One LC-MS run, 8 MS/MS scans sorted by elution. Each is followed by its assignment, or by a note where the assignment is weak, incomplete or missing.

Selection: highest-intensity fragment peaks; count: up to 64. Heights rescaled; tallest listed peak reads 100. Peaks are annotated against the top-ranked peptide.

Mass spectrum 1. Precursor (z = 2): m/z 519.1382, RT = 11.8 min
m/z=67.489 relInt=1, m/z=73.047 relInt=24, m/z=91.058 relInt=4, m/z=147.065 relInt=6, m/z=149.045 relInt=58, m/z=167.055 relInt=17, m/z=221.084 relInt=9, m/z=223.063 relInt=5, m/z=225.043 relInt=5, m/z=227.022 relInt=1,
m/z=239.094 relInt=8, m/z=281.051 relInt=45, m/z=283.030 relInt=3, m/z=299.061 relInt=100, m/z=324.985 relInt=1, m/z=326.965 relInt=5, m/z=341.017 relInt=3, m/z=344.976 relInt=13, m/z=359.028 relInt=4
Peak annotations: no ion series assigned
Peptide call: no peptide assigned

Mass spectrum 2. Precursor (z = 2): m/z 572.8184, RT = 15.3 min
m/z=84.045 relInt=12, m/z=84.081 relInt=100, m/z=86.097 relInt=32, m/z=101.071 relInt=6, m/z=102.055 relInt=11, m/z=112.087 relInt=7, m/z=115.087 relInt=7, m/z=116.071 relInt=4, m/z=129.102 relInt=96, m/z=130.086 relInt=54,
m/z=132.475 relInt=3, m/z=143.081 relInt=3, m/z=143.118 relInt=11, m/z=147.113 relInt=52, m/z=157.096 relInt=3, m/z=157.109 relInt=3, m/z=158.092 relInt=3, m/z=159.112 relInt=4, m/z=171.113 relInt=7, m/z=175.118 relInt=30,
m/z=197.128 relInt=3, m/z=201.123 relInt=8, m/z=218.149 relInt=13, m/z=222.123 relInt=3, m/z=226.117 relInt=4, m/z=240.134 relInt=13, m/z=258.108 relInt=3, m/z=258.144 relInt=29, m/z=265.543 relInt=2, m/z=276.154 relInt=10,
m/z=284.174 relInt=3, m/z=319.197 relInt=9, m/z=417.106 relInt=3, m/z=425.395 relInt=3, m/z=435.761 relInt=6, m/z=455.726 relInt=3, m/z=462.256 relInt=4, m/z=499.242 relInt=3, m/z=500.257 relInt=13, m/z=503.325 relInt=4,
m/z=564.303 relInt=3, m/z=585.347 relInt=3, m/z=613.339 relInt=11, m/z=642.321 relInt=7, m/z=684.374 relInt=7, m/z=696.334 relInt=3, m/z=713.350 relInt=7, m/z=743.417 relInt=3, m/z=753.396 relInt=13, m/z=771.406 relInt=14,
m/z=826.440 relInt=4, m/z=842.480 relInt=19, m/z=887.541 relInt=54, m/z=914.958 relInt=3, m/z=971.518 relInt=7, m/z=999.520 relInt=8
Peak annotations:
147.113 → y1 +K
218.149 → y2 +A
319.197 → y3 +T
503.325 → y5 +AI
642.321 → b5
713.350 → b6 +A
826.440 → b7 +I
129.102 → y1-18
130.086 → y1-17
201.123 → y2-17
696.334 → b6-17
101.071 → a1
564.303 → p-17^2
84.045 → imm. E-18
84.081 → imm. K-17
86.097 → imm. L/I
102.055 → imm. E
112.087 → imm. R-17
Peptide call: QREVEAITAK
Est. probability: 75%
Other possibilities: something unlisted (prob. 25%)

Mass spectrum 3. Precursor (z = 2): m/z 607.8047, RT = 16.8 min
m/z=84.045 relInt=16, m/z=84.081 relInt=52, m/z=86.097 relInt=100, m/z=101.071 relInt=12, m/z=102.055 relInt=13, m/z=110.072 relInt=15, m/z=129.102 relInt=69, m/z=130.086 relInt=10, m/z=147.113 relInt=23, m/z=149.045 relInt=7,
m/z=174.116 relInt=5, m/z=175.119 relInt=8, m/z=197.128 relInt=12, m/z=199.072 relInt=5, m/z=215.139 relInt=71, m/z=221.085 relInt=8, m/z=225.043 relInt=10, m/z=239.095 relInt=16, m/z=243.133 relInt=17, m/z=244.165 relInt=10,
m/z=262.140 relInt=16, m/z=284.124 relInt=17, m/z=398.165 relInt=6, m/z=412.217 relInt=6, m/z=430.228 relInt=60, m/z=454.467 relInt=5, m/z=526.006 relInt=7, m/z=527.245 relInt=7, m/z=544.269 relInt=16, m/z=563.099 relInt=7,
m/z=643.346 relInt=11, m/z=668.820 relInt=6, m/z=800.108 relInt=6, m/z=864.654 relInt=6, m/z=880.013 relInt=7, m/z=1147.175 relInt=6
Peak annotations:
147.113 → y1 +K
262.140 → y2 +D
430.228 → y4 +PA
544.269 → y5 +N
643.346 → y6 +V
243.133 → b2 +LE
129.102 → y1-18
130.086 → y1-17
412.217 → y4-18
527.245 → y5-17
215.139 → a2
284.124 → int(PAD)
398.165 → int(NPAD)
84.045 → imm. E-18
84.081 → imm. K-17
86.097 → imm. L/I
101.071 → imm. Q
102.055 → imm. E
Peptide call: LESNQVNPADK
Est. probability: 98%
Matched intensity: 78%
Bond coverage: 6 of 10
Taxon: Priestia megaterium

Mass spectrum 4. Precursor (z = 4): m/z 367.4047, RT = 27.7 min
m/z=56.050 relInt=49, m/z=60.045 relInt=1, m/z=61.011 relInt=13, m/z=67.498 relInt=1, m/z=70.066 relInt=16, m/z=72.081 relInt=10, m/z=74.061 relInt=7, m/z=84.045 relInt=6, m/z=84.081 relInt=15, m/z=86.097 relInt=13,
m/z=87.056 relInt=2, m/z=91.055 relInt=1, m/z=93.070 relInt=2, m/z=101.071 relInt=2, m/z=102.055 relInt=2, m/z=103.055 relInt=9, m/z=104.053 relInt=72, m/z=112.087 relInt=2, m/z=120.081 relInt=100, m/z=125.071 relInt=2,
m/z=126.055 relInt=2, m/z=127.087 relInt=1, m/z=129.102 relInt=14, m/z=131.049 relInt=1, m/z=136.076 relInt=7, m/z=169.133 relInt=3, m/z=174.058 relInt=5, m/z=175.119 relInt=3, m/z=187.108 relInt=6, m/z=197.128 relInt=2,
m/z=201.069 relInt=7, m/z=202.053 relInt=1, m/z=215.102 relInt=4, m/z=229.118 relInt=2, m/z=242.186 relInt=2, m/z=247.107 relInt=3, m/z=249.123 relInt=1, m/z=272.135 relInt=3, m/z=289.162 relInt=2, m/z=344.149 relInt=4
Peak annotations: no ion series assigned
Peptide call: no confident match

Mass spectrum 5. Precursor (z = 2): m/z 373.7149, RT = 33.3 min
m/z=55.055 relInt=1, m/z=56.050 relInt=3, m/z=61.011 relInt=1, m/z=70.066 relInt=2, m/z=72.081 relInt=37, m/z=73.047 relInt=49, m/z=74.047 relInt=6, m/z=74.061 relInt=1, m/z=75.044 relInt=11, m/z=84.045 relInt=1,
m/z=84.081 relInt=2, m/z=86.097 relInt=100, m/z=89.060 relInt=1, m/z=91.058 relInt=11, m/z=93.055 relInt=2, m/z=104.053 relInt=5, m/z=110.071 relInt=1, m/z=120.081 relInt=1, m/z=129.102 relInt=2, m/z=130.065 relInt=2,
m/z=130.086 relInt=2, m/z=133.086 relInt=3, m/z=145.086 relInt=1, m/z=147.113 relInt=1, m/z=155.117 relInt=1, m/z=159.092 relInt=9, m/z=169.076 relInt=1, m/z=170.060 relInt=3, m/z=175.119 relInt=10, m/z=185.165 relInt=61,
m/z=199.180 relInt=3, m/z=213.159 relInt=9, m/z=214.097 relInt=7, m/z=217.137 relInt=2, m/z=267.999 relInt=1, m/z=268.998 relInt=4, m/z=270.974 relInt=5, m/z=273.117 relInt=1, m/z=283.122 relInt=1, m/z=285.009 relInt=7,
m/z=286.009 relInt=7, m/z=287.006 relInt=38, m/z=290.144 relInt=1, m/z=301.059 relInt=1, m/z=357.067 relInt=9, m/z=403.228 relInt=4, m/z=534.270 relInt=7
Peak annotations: no ion series assigned
Peptide call: unassigned

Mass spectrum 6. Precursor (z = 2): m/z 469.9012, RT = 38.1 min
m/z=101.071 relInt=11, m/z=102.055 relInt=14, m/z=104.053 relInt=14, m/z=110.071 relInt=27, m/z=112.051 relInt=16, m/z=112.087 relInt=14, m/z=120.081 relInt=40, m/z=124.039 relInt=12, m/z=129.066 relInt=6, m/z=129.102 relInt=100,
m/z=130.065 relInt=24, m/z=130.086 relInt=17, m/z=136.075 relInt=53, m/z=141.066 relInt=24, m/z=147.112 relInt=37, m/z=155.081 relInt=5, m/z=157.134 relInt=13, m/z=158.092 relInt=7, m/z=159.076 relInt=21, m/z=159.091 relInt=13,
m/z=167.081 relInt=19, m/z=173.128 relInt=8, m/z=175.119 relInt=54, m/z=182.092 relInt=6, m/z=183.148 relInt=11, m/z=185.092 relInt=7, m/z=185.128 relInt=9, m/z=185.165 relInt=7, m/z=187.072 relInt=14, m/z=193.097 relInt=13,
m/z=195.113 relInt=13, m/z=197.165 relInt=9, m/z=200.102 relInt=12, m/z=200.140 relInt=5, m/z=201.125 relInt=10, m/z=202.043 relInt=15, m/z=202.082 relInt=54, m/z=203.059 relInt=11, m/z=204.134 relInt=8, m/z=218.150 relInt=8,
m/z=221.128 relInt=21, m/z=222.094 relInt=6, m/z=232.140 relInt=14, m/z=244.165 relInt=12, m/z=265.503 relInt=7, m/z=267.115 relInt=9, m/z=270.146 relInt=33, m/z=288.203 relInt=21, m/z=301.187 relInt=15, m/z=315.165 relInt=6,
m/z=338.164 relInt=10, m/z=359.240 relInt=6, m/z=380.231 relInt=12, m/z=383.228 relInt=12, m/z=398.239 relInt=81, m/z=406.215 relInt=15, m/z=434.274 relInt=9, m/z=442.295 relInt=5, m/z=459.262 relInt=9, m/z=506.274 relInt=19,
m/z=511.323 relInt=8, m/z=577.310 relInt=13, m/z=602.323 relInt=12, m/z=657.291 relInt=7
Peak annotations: no ion series assigned
Peptide call: unknown

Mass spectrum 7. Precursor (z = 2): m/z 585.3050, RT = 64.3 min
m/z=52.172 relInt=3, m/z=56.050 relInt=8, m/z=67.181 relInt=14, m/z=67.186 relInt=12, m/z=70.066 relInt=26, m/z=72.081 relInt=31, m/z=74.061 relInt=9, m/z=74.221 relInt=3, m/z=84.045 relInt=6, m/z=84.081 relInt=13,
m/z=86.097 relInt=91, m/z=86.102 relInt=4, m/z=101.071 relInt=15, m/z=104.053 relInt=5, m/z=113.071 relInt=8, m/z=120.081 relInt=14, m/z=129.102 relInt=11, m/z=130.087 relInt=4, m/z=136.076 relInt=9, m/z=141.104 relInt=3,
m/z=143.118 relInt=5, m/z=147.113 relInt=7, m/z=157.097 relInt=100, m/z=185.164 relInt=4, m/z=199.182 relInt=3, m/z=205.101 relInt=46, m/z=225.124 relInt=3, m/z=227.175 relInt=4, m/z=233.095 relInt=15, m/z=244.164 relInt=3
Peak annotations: no ion series assigned
Peptide call: no reliable match

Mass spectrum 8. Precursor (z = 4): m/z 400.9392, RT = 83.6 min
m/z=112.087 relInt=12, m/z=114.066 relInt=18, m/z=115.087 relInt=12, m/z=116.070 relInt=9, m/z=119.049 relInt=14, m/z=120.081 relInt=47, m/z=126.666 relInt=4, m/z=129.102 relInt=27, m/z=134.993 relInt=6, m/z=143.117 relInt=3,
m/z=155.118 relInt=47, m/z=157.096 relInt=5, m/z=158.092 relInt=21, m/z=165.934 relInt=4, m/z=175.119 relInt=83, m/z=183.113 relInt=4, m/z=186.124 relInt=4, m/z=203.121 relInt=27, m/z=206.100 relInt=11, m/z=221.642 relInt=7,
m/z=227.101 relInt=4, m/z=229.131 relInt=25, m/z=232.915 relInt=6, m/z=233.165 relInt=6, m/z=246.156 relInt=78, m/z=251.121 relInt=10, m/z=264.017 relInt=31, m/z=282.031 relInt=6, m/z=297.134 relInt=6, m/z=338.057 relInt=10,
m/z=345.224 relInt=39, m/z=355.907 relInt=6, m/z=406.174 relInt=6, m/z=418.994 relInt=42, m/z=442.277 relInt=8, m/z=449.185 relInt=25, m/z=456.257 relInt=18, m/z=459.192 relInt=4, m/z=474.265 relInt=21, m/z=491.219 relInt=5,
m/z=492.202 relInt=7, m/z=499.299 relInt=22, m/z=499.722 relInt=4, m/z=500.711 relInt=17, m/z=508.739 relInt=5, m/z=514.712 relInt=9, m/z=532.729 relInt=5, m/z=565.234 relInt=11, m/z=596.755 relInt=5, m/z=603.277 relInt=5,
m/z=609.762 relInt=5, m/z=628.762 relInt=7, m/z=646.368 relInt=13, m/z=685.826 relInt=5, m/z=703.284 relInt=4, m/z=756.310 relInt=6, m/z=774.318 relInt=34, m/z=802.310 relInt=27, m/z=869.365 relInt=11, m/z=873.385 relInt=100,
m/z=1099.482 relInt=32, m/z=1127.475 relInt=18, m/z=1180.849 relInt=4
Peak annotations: no ion series assigned
Peptide call: unidentified

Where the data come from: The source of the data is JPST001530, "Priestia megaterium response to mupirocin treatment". The sample material stems from Priestia megaterium NBRC 15308 = ATCC 14581. Experimental condition: strain: NBRC 15308 (ATCC 14581). Digestion enzyme: trypsin. These spectra were measured on Q Exactive.